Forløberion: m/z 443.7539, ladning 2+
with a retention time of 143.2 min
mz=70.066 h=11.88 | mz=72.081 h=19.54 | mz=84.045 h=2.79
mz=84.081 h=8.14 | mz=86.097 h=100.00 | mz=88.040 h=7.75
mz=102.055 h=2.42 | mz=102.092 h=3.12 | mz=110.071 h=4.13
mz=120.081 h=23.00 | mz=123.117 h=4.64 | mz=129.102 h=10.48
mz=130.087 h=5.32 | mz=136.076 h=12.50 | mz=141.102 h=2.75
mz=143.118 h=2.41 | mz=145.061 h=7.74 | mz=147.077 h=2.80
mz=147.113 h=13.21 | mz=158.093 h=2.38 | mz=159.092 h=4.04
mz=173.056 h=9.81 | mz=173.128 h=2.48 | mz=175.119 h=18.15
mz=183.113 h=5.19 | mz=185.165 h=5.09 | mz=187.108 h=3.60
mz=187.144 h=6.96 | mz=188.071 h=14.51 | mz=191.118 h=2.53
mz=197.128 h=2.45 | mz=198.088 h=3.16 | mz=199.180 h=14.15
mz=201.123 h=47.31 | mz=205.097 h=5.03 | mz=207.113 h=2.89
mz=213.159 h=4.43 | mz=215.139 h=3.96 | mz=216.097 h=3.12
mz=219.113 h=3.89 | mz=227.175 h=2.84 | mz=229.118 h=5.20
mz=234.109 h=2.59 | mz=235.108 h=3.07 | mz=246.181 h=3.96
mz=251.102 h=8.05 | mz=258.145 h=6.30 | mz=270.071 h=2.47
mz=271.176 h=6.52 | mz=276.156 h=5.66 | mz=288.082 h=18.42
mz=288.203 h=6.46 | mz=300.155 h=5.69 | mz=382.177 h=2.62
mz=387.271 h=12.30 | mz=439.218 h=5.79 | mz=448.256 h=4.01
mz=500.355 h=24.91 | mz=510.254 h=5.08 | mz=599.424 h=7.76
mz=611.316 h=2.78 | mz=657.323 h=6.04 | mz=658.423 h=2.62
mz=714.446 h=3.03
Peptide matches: {"DGDVLVLR": "99%"}
Modified residues: none
Share of listed intensity explained: 46%
Bonds covered: 6 of 7
Taxon: Danio rerio
Observed mass: 885.493 Da
Order not fixed by the main ion series: D1-G2
Assignments: {"imm V": 72.08, "imm L/I": 86.10, "a1": 88.04, "a2": 145.06, "y1-NH3": 158.09, "b2": 173.06, "y1": 175.12, "int VL-CO": 185.17, "int VL": 213.16, "b3-H2O": 270.07, "y2-NH3": 271.18, "b3": 288.08, "y2": 288.20, "y3": 387.27, "y4": 500.36, "y5": 599.42, "y6": 714.45}

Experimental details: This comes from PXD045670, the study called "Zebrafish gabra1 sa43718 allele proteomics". The origin of the sample is Danio rerio. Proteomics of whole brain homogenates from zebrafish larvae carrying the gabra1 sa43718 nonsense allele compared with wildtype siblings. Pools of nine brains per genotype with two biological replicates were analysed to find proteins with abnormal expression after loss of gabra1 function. Conditions of this sample: material: whole brain homogenate. Proteolysis: trypsin. The instrument in this experiment was Q Exactive.